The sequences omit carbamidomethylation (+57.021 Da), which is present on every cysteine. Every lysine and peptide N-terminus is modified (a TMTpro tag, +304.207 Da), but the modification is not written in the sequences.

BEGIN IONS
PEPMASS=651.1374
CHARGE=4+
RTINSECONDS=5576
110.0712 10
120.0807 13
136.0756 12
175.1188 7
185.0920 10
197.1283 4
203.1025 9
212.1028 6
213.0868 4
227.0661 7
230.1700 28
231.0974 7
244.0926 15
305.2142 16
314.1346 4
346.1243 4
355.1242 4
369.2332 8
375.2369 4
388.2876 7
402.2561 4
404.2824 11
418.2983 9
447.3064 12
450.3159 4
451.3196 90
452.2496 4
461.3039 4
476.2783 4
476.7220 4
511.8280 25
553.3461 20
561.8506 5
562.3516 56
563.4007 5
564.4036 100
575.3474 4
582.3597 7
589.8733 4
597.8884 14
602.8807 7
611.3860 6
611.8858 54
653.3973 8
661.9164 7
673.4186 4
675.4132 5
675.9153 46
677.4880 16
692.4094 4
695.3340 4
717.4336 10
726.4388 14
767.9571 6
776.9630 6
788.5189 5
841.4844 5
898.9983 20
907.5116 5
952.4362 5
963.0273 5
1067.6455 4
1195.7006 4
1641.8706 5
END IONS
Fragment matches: {"451.3196": "y1", "564.4036": "y2", "677.4880": "y3", "404.2824": "b1", "461.3039": "b2", "447.3064": "b3++", "511.8280": "b4++", "562.3516": "b5++", "611.8858": "b6++", "675.9153": "b7++", "726.4388": "b8++", "776.9630": "b9++", "841.4844": "b10++", "898.9983": "b11++", "963.0273": "b12++", "788.5189": "y4-NH3", "553.3461": "b5-H2O++", "602.8807": "b6-H2O++", "717.4336": "b8-H2O++", "767.9571": "b9-H2O++", "185.0920": "internal-TT-H2O", "203.1025": "internal-TT", "213.0868": "internal-ET-H2O", "231.0974": "internal-ET", "244.0926": "internal-DQ", "346.1243": "internal-TED", "305.2142": "whole tag"}
Top hit: VGKETVQTTEDQILK
ID confidence: 99%
PTMs: only the fixed ones | Monoisotopic mass: 2600.5207 Da | Precursor mass error: -0.1 ppm | Explained intensity: 70% | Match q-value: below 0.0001 | Protein match: Vinculin (VCL, P18206) | Neutral mass: 2600.520 Da | Order not fixed by the main ion series: none

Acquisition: This sample is of Homo sapiens origin. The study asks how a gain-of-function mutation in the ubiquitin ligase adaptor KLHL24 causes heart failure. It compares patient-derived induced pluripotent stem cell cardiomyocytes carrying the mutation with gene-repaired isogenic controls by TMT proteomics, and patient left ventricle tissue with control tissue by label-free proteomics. The digestion used trypsin. Data were collected with HCD fragmentation on Orbitrap Exploris 480.